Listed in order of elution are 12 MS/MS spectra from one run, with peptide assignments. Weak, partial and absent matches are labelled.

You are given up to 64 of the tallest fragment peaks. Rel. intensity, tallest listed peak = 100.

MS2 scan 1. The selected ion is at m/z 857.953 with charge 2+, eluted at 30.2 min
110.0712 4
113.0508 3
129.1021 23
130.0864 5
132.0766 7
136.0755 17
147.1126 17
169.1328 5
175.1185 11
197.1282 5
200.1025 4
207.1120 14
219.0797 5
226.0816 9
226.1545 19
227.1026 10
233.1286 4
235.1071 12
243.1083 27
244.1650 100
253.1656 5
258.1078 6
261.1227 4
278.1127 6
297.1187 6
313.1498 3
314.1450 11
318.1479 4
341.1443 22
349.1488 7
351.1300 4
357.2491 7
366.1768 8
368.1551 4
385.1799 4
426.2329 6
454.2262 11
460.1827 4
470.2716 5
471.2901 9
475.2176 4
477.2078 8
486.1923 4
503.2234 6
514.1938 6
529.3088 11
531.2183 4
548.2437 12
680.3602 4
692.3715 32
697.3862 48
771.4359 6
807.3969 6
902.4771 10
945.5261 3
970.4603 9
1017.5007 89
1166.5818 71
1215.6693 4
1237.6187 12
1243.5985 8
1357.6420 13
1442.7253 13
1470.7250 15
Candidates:
1) IRAESTIMDPENLPK as its M+1 isotope - probable, 90%
Mods: none; Calculated monoisotopic mass: 1712.8767 Da; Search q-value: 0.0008; Order not fixed by the main ion series: I1-E4, S5-I7, P10-E11
Explained peaks: y1 147.1126, y2 244.1650, y3 357.2491, y4 471.2901, y6 697.3862, b4 470.2716, b7 771.4359, b8 902.4771, b9 1017.5007, b11 1243.5985, b12 1357.6420, b13 1470.7250, y1-H2O 129.1021, y1-NH3 130.0864, y2-H2O 226.1545, y6-NH3 680.3602, b2-NH3 253.1656, a13 1442.7253, PE internal 227.1026, PEN internal 341.1443, PENL internal 454.2262

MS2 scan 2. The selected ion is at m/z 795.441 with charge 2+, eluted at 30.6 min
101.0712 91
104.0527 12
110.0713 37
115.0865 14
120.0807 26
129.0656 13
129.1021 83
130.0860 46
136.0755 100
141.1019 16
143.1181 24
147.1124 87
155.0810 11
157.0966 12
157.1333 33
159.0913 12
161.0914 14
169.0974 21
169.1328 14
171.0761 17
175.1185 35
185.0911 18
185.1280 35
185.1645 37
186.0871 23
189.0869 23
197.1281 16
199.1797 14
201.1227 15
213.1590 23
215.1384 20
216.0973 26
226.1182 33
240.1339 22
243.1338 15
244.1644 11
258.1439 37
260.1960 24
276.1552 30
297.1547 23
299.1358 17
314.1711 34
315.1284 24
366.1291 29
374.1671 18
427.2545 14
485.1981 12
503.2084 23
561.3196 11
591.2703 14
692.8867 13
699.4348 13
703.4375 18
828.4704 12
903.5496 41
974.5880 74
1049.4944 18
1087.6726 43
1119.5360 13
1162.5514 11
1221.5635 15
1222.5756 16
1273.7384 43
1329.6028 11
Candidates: no peptide assigned

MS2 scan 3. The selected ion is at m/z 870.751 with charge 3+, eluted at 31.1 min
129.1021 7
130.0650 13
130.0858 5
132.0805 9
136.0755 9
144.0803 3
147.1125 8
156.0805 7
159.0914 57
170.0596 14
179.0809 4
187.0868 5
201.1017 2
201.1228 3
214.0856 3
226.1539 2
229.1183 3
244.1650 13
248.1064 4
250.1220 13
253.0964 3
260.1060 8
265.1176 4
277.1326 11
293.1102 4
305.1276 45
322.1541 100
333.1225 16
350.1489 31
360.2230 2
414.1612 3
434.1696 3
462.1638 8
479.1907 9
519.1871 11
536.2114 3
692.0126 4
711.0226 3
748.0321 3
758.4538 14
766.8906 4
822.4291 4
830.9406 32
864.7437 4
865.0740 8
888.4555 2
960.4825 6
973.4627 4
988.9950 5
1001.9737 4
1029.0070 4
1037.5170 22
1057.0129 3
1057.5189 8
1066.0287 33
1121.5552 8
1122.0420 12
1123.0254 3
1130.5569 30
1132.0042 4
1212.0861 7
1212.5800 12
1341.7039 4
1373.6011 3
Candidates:
1) WYEGPGGSDYRPGNTVDRLENVK as its M+1 isotope - confident, 99%
Mods: none; Calculated monoisotopic mass: 2608.2306 Da; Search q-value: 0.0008; Order not fixed by the main ion series: G7-S8, Y10-R11, P12-D17, R18-E20, N21-V22
Explained peaks: y1 147.1125, y3 360.2230, y6 758.4538, y12 1341.7039, y14++ 830.9406, y15++ 888.4555, y17++ 960.4825, y18++ 988.9950, y19++ 1037.5170, y20++ 1066.0287, y20+++ 711.0226, y21++ 1130.5569, y22++ 1212.0861, b2 350.1489, b3 479.1907, b4 536.2114, y1-H2O 129.1021, y1-NH3 130.0858, y14-NH3++ 822.4291, y19-NH3++ 1029.0070, y20-H2O++ 1057.0129, y20-NH3++ 1057.5189, y21-H2O++ 1121.5552, y21-NH3++ 1122.0420, a2 322.1541, precursor-NH3+++ 864.7437, TV internal 201.1228, YE-CO internal 265.1176, YE internal 293.1102, PGGSD internal 414.1612, immonium Y 136.0755, immonium W 159.0914, precursor-NH3+++ 13C 865.0740, y22++ 13C 1212.5800

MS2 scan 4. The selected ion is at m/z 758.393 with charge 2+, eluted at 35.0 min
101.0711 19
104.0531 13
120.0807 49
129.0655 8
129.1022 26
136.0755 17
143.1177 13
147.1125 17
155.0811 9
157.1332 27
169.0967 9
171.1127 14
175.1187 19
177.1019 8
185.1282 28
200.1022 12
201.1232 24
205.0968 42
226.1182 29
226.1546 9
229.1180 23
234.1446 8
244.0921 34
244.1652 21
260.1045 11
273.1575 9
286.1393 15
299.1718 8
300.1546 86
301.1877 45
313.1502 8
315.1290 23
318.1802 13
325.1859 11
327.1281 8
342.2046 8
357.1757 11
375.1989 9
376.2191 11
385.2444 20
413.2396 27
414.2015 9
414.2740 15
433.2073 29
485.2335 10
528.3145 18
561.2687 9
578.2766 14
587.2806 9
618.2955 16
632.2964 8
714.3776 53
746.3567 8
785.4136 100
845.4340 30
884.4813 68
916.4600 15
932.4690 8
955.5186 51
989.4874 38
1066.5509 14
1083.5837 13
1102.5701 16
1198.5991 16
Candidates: not identified

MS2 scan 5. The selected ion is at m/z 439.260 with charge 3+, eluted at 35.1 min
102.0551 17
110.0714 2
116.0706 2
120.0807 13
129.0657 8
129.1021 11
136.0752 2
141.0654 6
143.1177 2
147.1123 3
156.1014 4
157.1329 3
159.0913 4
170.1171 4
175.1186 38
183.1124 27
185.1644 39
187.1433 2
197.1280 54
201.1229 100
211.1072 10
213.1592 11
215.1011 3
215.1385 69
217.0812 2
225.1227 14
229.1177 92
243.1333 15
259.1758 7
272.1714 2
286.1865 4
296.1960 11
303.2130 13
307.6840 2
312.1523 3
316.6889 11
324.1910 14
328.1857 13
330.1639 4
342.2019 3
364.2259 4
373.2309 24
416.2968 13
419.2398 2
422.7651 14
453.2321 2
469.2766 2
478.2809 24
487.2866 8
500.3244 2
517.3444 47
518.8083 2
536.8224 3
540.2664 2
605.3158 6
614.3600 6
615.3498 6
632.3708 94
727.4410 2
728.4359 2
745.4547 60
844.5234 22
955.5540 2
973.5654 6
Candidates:
1) ELVEVIDTLKR as its M+1 isotope - confident, 99%
Mods: none; Calculated monoisotopic mass: 1313.7555 Da; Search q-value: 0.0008; Order not fixed by the main ion series: E1-L2
Explained peaks: y1 175.1186, y2 303.2130, y3 416.2968, y4 517.3444, y4++ 259.1758, y5 632.3708, y5++ 316.6889, y6 745.4547, y6++ 373.2309, y7 844.5234, y7++ 422.7651, y8 973.5654, y8++ 487.2866, y9++ 536.8224, b2 243.1333, b3 342.2019, y2-NH3 286.1865, y5-H2O 614.3600, y5-NH3 615.3498, y5-H2O++ 307.6840, y6-H2O 727.4410, y6-H2O++ 364.2259, y8-H2O 955.5540, y8-H2O++ 478.2809, b2-H2O 225.1227, b3-H2O 324.1910, b4-H2O 453.2321, a1 102.0551, a2 215.1385, LV-CO internal 185.1644, VE-CO internal 201.1229, VE-H2O internal 211.1072, LV internal 213.1592, DT internal 217.0812, VE internal 229.1177, IDT-H2O internal 312.1523, VEV internal 328.1857, IDT internal 330.1639

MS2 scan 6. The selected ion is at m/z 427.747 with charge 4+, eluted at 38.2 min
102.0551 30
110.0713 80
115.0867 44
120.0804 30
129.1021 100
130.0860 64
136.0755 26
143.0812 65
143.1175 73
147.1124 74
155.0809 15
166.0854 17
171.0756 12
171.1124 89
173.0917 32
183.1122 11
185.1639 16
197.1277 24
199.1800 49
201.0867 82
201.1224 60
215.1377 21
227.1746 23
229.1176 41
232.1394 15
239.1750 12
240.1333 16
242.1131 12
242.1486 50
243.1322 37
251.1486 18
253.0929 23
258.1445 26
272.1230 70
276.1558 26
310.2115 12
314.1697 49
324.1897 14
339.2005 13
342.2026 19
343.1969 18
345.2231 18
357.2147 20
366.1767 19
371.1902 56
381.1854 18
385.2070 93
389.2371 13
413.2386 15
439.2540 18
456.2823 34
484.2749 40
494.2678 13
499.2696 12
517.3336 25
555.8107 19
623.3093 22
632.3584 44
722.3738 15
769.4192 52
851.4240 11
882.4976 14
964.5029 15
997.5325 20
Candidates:
1) VAAELILDIHDKLEK as its M+1 isotope - confident, 99%
Mods: none; Calculated monoisotopic mass: 1705.9614 Da; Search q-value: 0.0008; Order not fixed by the main ion series: V1-A2
Explained peaks: y1 147.1124, y2 276.1558, y3 389.2371, y4 517.3336, y5 632.3584, y6 769.4192, y6++ 385.2070, y7 882.4976, y8 997.5325, y8++ 499.2696, y9++ 555.8107, b2 171.1124, b3 242.1486, b4 371.1902, b5 484.2749, y1-H2O 129.1021, y1-NH3 130.0860, y2-H2O 258.1445, a2 143.1175, a4 343.1969, a5 456.2823, AA-CO internal 115.0867, AA internal 143.0812, AE-CO internal 173.0917, LI-CO internal 199.1800, AE internal 201.0867, LD-CO internal 201.1224, EL-CO internal 215.1377, LI internal 227.1746, LD internal 229.1176, EL internal 243.1322, IH internal 251.1486, HD internal 253.0929, AAE internal 272.1230, AEL internal 314.1697, ILD internal 342.2026, DKL internal 357.2147, DIH internal 366.1767, HDK internal 381.1854, IHDK internal 494.2678, immonium E 102.0551, immonium H 110.0713

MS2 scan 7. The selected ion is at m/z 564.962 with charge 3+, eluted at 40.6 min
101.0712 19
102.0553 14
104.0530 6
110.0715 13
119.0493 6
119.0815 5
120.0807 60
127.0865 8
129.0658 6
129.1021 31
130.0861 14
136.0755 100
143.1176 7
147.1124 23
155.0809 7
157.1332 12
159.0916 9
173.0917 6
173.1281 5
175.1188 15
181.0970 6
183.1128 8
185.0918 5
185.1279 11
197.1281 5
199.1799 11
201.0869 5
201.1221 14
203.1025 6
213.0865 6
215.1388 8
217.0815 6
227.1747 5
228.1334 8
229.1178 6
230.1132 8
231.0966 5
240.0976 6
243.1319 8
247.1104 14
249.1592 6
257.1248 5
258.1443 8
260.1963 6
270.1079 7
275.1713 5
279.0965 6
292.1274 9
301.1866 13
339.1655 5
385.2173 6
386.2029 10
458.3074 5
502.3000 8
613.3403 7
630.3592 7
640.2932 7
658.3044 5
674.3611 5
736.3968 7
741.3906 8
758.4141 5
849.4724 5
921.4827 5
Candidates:
1) QSEIEALYQQVQQK as its M+1 isotope - confident, 99%
Mods: none; Calculated monoisotopic mass: 1690.8526 Da; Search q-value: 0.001; Order not fixed by the main ion series: Q1-E3, I4-A6, V11-Q12
Explained peaks: y1 147.1124, y2 275.1713, y4 502.3000, y5 630.3592, y6 758.4141, y7 921.4827, y11++ 674.3611, b6 658.3044, y1-H2O 129.1021, y1-NH3 130.0861, y2-NH3 258.1443, y3-H2O 385.2173, y3-NH3 386.2029, y5-NH3 613.3403, y6-NH3 741.3906, b6-H2O 640.2932, a1 101.0712, immonium E 102.0553, immonium Y 136.0755

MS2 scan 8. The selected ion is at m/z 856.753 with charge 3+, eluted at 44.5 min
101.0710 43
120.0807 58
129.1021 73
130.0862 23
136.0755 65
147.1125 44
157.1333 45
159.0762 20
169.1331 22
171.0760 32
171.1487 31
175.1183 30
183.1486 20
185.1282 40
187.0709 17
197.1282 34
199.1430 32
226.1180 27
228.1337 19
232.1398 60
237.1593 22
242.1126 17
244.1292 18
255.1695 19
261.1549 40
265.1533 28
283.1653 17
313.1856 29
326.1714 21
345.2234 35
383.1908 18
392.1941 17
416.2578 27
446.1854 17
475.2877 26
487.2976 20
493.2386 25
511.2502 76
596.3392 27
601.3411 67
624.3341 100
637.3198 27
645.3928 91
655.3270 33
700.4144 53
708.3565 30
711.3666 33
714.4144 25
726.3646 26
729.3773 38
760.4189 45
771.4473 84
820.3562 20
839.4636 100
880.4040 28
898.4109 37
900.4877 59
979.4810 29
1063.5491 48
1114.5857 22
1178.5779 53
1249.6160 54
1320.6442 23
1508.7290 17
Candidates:
1) EAIGSASTSRVTSAADYEAVNAALGR as its M+1 isotope - probable, 90%
Mods: none; Calculated monoisotopic mass: 2566.2623 Da; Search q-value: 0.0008; Order not fixed by the main ion series: E1-V11, T12-S13
Explained peaks: y1 175.1183, y2 232.1398, y3 345.2234, y4 416.2578, y5 487.2976, y6 601.3411, y7 700.4144, y8 771.4473, y9 900.4877, y10 1063.5491, y11 1178.5779, y12 1249.6160, y13 1320.6442, y15 1508.7290, b6-H2O 511.2502, AALG internal 313.1856, immonium Y 136.0755

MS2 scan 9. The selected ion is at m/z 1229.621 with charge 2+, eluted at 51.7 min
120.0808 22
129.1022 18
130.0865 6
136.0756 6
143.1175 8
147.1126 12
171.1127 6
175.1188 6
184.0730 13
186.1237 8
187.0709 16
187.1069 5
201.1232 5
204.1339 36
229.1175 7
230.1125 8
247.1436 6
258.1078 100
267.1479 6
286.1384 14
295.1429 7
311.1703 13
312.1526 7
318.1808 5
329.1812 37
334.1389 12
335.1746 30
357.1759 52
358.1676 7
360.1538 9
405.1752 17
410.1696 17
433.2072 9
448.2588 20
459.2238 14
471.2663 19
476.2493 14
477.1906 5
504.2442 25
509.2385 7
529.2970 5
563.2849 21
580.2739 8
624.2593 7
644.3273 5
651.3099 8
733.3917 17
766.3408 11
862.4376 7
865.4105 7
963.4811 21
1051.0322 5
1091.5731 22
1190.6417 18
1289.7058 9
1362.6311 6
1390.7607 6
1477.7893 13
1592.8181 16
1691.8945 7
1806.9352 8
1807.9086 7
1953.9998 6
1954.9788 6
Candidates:
1) ADAVFFDVDSTVVKTEGIDLMGK as its M+1 isotope - confident, 99%
Mods: none; Calculated monoisotopic mass: 2456.2145 Da; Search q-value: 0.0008; Order not fixed by the main ion series: A1-D2, G17-I18
Explained peaks: y1 147.1126, y2 204.1339, y3 335.1746, y4 448.2588, y5 563.2849, y7 733.3917, y8 862.4376, y9 963.4811, y10 1091.5731, y11 1190.6417, y12 1289.7058, y13 1390.7607, y14 1477.7893, y15 1592.8181, y16 1691.8945, y19++ 1051.0322, b2 187.0709, b3 258.1078, b4 357.1759, b5 504.2442, b6 651.3099, b7 766.3408, b8 865.4105, y1-H2O 129.1022, y1-NH3 130.0865, y2-H2O 186.1237, y2-NH3 187.1069, a3 230.1125, a4 329.1812, a5 476.2493, AV-CO internal 143.1175, AV internal 171.1127, TV internal 201.1232, ID internal 229.1175, VF internal 247.1436, FF-CO internal 267.1479, DAV internal 286.1384, FF internal 295.1429, AVF internal 318.1808, FFD internal 410.1696, DAVF internal 433.2072, VFFD internal 509.2385, immonium F 120.0808

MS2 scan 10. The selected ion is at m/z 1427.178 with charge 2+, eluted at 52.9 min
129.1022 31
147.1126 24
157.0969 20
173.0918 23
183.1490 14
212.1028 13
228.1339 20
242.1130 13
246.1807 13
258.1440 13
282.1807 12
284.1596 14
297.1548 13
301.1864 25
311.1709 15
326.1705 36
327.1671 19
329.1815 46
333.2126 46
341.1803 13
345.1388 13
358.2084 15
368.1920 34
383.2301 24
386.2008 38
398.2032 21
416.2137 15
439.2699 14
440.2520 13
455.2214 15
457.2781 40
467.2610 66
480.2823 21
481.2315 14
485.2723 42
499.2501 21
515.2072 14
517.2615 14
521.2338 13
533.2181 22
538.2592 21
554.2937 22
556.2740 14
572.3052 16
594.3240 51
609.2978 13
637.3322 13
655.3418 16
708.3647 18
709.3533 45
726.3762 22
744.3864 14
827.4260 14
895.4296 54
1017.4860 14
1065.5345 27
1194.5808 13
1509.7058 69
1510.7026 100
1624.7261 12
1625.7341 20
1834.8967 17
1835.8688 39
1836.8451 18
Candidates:
1) GVATGVSTATGDPIDPAM(ox)EGIWDNFSVK as its M+2 isotope - probable, 90%
2) GVATGVSTATGDPIDP(ox)AMEGIWDNFSVK as its M+2 isotope - unlikely, 5%
The doubt is over which residue is modified.
Mods: oxidation on M18; Calculated monoisotopic mass: 2850.3382 Da; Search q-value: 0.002; Order not fixed by the main ion series: G1-V2, T8-A9, T10-D12, P13-I14, P16-M18, G20-I21
Explained peaks (first sequence): y1 147.1126, y2 246.1807, y3 333.2126, y4 480.2823, y5 594.3240, y6 709.3533, y7 895.4296, y9 1065.5345, y10 1194.5808, y13 1509.7058, y14 1624.7261, b2 157.0969, b3 228.1339, b4 329.1815, b5 386.2008, b6 485.2723, b7 572.3052, b9 744.3864, b12 1017.4860, b4-H2O 311.1709, b5-H2O 368.1920, b6-H2O 467.2610, b7-H2O 554.2937, b8-H2O 655.3418, b9-H2O 726.3762, b10-H2O 827.4260, a2 129.1022, a4 301.1864, a5 358.2084, a6 457.2781, AT internal 173.0918, TGV internal 258.1440, DPI internal 326.1705, ATGD internal 345.1388, y13 13C 1510.7026, y14 13C 1625.7341

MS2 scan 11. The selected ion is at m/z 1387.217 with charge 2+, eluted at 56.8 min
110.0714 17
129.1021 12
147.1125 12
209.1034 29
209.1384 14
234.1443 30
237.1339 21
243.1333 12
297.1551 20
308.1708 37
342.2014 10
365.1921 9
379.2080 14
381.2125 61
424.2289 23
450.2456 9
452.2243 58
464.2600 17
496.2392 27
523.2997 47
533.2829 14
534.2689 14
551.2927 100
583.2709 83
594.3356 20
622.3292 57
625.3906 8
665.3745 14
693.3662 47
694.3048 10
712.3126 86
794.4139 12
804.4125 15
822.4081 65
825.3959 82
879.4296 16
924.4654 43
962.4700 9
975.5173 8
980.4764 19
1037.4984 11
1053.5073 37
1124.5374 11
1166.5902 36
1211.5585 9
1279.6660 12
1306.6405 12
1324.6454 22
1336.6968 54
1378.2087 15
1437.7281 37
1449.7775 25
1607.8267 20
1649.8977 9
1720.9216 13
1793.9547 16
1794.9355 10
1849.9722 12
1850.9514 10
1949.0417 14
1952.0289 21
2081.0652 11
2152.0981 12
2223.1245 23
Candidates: no confident match

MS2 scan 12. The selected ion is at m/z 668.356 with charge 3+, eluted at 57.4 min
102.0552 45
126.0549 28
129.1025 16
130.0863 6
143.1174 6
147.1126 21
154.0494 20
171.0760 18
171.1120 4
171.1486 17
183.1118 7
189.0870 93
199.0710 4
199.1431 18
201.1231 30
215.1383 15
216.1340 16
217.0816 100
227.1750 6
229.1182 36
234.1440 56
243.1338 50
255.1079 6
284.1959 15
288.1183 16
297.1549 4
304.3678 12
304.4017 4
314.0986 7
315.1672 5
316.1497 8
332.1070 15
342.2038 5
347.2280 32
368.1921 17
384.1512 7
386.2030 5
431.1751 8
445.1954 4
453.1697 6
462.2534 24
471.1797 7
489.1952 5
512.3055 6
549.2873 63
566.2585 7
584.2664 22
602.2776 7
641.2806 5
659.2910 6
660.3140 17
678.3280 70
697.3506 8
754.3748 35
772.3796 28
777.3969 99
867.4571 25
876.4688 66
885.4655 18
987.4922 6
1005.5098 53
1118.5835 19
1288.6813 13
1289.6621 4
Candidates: no confident match

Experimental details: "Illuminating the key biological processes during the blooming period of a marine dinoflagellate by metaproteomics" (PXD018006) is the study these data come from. Organism: Prorocentrum donghaiense. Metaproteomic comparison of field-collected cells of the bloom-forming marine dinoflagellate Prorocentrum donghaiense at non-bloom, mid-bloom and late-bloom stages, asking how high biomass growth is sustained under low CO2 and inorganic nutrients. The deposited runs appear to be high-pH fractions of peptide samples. Sample details: material: cells (field phytoplankton); setting: coastal sea, dinoflagellate bloom area; extract: tryptic peptides, high-pH reversed-phase fraction. The enzyme used for digestion was trypsin. Note that the data were acquired on Q Exactive HF with HCD fragmentation.